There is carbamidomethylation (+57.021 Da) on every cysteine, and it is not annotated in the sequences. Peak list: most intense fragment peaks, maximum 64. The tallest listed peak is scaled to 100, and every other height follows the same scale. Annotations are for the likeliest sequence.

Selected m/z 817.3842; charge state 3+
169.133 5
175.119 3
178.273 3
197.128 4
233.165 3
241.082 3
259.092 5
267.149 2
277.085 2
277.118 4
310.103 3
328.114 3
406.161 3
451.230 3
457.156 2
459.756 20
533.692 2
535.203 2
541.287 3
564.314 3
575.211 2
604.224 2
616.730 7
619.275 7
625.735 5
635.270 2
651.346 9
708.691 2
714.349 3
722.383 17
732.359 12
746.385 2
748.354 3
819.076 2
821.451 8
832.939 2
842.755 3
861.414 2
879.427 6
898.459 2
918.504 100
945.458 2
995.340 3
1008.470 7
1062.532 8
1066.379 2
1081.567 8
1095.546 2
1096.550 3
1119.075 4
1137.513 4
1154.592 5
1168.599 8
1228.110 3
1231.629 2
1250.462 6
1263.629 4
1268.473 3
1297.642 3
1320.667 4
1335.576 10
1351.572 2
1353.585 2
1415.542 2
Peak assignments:
| m/z | ion |
|---|---|
| 169.133 | PV-CO internal |
| 175.119 | y1 |
| 197.128 | PV internal |
| 241.082 | EE-H2O internal |
| 259.092 | EE internal |
| 277.118 | b2 |
| 406.161 | FEE internal |
| 451.230 | y3 |
| 459.756 | y8²⁺ |
| 535.203 | FEEE internal |
| 541.287 | y9²⁺ |
| 564.314 | y4 |
| 635.270 | b5 |
| 651.346 | y5 |
| 722.383 | y6 |
| 748.354 | b6 |
| 821.451 | y7 |
| 918.504 | y8 |
| 1081.567 | y9 |
| 1168.599 | y10 |
| 1297.642 | y11 |
| 1351.572 | b11-H2O |
Top candidate: LM[Dioxidation]QTEIFEEESYPVASLFER - strong
Modified residues: dioxidation on M2 | Molecular formula: C109H164N24O38S | Error: -2.1 ppm | Bonds covered: 13 of 19 | From protein: DNA replication licensing factor MCM3 (MCM3, P24279) | Protein positions: 913-932 | Protein's organism: Saccharomyces cerevisiae | Residues the ladder does not order: L1-M2, Q3-E5, F7-E9, F18-E19

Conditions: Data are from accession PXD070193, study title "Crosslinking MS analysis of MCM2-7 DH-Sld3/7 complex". The biological material was derived from Saccharomyces cerevisiae. Sample conditions: run type: fraction series; material: purified MCM2-7 double hexamer-Sld3/Sld7 protein complex; treatment: BS3 crosslinking; dose: 5 mM BS3; extract: tryptic peptides, size exclusion enriched crosslinked peptides; fraction: SEC fraction 7. Peptides were produced with trypsin as the protease. Instrument = Orbitrap Fusion Lumos.